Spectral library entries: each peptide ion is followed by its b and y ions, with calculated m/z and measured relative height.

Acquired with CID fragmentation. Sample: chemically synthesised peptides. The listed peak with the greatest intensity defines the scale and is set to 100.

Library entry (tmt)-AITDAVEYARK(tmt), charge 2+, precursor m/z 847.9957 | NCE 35
- 301.207 (14) (b1)
- 376.276 (55) (y1)
- 414.291 (24) (b2)
- 448.264 (1) (y5^2)
- 515.339 (9) (b3)
- 532.377 (11) (y2)
- 533.316 (36) (y7^2)
- 590.830 (4) (y8^2)
- 603.414 (15) (y3)
- 630.366 (100) (b4)
- 641.354 (13) (y9^2)
- 697.896 (12) (y10^2)
- 701.403 (24) (b5)
- 766.477 (43) (y4)
- 800.472 (21) (b6)
- 895.520 (16) (y5)
- 929.514 (27) (b7)
- 994.588 (11) (y6)
- 1065.625 (93) (y7)
- 1092.578 (7) (b8)
- 1163.615 (10) (b9)
- 1180.652 (20) (y8)
- 1281.700 (22) (y9)
- 1319.716 (32) (b10)
- 1394.784 (18) (y10)

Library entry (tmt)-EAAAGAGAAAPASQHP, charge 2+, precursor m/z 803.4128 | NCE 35
- 253.130 (4) (y2)
- 359.213 (4) (b1)
- 425.214 (1) (y9^2)
- 430.250 (3) (b2)
- 468.220 (4) (y4)
- 489.244 (2) (y11^2)
- 501.287 (8) (b3)
- 539.257 (1) (y5)
- 553.273 (3) (y13^2)
- 572.324 (11) (b4)
- 629.346 (6) (b5)
- 636.310 (40) (y6)
- 700.383 (17) (b6)
- 707.347 (18) (y7)
- 745.881 (100) (b15^2)
- 757.404 (20) (b7)
- 778.384 (4) (y8)
- 828.441 (15) (b8)
- 849.421 (1) (y9)
- 899.478 (29) (b9)
- 906.443 (10) (y10)
- 970.516 (88) (b10)
- 1034.501 (7) (y12)
- 1067.568 (1) (b11)
- 1105.538 (6) (y13)
- 1138.605 (8) (b12)
- 1225.637 (8) (b13)
- 1247.613 (3) (y15)
- 1353.696 (30) (b14)

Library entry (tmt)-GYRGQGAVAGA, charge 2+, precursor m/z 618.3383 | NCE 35
- 218.114 (2) (y3)
- 287.192 (1) (b1)
- 317.182 (1) (y4)
- 396.222 (3) (b5^2)
- 424.732 (4) (b6^2)
- 445.241 (1) (y6)
- 450.255 (3) (b2)
- 460.251 (26) (b7^2)
- 475.246 (1) (y10^2)
- 509.785 (87) (b8^2)
- 545.304 (100) (b9^2)
- 573.299 (4) (y7)
- 573.815 (76) (b10^2)
- 606.356 (5) (b3)
- 663.378 (7) (b4)
- 786.422 (2) (y9)
- 791.436 (2) (b5)
- 848.458 (2) (b6)
- 919.495 (12) (b7)
- 949.485 (2) (y10)
- 1018.563 (12) (b8)
- 1089.600 (3) (b9)

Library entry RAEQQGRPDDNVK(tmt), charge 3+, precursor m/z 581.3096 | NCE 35
- 228.146 (3) (b2)
- 335.667 (2) (b6^2)
- 357.188 (9) (b3)
- 376.276 (19) (y1)
- 413.718 (26) (b7^2)
- 458.750 (8) (y6^2)
- 462.244 (4) (b8^2)
- 475.344 (8) (y2)
- 485.247 (5) (b4)
- 519.757 (100) (b9^2)
- 536.801 (10) (y7^2)
- 565.312 (11) (y8^2)
- 577.271 (13) (b10^2)
- 589.387 (32) (y3)
- 613.305 (6) (b5)
- 629.341 (3) (y9^2)
- 634.292 (6) (b11^2)
- 670.327 (9) (b6)
- 683.827 (5) (b12^2)
- 693.370 (16) (y10^2)
- 704.414 (29) (y4)
- 757.892 (8) (y11^2)
- 793.410 (43) (y12^2)
- 819.441 (2) (y5)
- 916.494 (14) (y6)
- 1038.508 (3) (b9)

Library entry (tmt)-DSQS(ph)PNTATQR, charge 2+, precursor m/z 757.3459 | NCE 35
- 303.178 (2) (y2)
- 345.197 (13) (b1)
- 345.680 (2) (y6^2)
- 404.225 (4) (y3)
- 432.229 (4) (b2)
- 475.262 (7) (y4)
- 560.288 (5) (b3)
- 576.310 (4) (y5)
- 585.251 (1) (y10^2)
- 690.353 (16) (y6)
- 727.286 (8) (b4)
- 787.406 (100) (y7)
- 938.382 (3) (b6)
- 954.404 (1) (y8)
- 1169.495 (7) (y10)
- 1339.573 (1) (b10)

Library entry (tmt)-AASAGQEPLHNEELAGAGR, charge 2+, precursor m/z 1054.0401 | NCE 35
- 301.207 (5) (b1)
- 360.199 (3) (y4)
- 372.244 (9) (b2)
- 431.236 (7) (y5)
- 458.728 (2) (y9^2)
- 459.276 (19) (b3)
- 527.257 (3) (y10^2)
- 530.314 (16) (b4)
- 544.320 (20) (y6)
- 587.335 (14) (b5)
- 596.320 (5) (b10^2)
- 632.326 (6) (y12^2)
- 653.341 (1) (b11^2)
- 673.363 (21) (y7)
- 715.394 (28) (b6)
- 717.862 (4) (b12^2)
- 760.876 (1) (y14^2)
- 782.384 (8) (b13^2)
- 789.387 (1) (y15^2)
- 802.405 (8) (y8)
- 824.906 (4) (y16^2)
- 838.926 (1) (b14^2)
- 844.436 (89) (b7)
- 868.422 (3) (y17^2)
- 874.444 (7) (b15^2)
- 902.955 (14) (b16^2)
- 903.940 (3) (y18^2)
- 916.448 (25) (y9)
- 938.474 (4) (b17^2)
- 941.489 (9) (b8)
- 966.984 (5) (b18^2)
- 1166.591 (2) (y11)
- 1191.632 (12) (b10)
- 1263.644 (100) (y12)
- 1305.675 (8) (b11)
- 1392.687 (19) (y13)
- 1434.718 (14) (b12)
- 1520.745 (5) (y14)
- 1563.760 (15) (b13)
- 1577.767 (22) (y15)
- 1648.804 (15) (y16)
- 1676.844 (5) (b14)
- 1735.836 (8) (y17)
- 1747.881 (5) (b15)
- 1804.903 (1) (b16)
- 1806.873 (14) (y18)
- 1875.940 (3) (b17)
- 1932.961 (6) (b18)

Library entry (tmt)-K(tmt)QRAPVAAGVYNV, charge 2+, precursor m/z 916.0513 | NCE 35
- 558.812 (1) (y11^2)
- 569.877 (9) (b6^2)
- 605.395 (11) (b7^2)
- 640.914 (15) (b8^2)
- 669.424 (43) (b9^2)
- 693.357 (1) (y7)
- 715.487 (3) (b2)
- 718.959 (49) (b10^2)
- 792.425 (5) (y8)
- 800.490 (39) (b11^2)
- 857.512 (100) (b12^2)
- 871.588 (8) (b3)
- 889.478 (4) (y9)
- 942.625 (4) (b4)
- 960.515 (1) (y10)
- 1116.616 (2) (y11)
- 1138.746 (5) (b6)
- 1209.783 (4) (b7)
- 1280.820 (3) (b8)
- 1337.842 (2) (b9)
- 1436.910 (4) (b10)
- 1599.974 (1) (b11)

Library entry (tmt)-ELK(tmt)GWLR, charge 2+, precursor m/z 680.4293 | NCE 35
- 288.203 (3) (y2)
- 359.213 (28) (b1)
- 443.792 (10) (b4^2)
- 444.784 (9) (y5^2)
- 472.297 (11) (b2)
- 474.282 (6) (y3)
- 501.327 (76) (y6^2)
- 531.304 (25) (y4)
- 536.831 (68) (b5^2)
- 593.373 (100) (b6^2)
- 829.555 (21) (b3)
- 886.576 (6) (b4)
- 888.562 (20) (y5)
- 1001.646 (31) (y6)
- 1072.656 (29) (b5)
- 1185.740 (61) (b6)